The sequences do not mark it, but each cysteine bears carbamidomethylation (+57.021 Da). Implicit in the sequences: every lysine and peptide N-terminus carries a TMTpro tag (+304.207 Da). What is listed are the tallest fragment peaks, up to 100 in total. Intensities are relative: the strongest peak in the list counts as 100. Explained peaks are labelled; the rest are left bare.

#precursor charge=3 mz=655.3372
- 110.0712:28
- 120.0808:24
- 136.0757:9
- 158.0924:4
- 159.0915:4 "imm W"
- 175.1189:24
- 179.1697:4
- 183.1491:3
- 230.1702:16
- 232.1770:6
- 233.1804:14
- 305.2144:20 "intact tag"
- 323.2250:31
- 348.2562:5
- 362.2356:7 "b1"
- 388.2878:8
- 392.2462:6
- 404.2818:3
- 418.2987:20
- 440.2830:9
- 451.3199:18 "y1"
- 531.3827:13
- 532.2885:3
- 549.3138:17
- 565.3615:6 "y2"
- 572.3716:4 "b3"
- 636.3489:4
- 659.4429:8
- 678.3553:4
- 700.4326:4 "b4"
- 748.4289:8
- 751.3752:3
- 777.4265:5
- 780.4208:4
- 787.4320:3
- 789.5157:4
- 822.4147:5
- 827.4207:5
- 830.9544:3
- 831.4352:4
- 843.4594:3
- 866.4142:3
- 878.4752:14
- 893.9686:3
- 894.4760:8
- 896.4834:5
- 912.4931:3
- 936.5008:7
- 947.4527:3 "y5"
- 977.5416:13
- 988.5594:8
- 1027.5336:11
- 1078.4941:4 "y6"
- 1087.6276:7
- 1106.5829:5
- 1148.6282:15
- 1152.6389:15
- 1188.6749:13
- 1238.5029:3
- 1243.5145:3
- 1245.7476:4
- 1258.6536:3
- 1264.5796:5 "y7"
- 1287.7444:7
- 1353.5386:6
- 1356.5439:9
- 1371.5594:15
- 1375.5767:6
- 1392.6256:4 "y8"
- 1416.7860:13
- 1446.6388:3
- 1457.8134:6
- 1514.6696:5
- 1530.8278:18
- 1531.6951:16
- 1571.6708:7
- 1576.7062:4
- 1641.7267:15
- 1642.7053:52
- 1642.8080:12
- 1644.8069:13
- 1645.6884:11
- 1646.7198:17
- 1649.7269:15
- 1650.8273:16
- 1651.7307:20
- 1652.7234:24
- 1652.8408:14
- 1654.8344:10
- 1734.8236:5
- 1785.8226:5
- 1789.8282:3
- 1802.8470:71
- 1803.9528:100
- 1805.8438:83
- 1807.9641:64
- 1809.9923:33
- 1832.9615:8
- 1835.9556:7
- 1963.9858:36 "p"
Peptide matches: {"GPIQWMACENK with a sodium ion in place of a proton (+21.982 Da) (unlocalised)": "40%"}
Observed mass: 1962.990 Da

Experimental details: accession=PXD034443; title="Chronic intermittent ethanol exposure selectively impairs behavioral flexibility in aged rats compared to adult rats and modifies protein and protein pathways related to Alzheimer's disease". The origin of the sample is Rattus norvegicus. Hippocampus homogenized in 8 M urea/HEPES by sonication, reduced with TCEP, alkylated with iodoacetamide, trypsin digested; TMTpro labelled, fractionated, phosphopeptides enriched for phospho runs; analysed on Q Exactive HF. Experimental condition: material: hippocampus; time: aged (70 weeks old at start); tmt mix: ethanol gavage and water gavage rats; fraction: 12. Proteins were digested with trypsin. The data come from Q Exactive HF.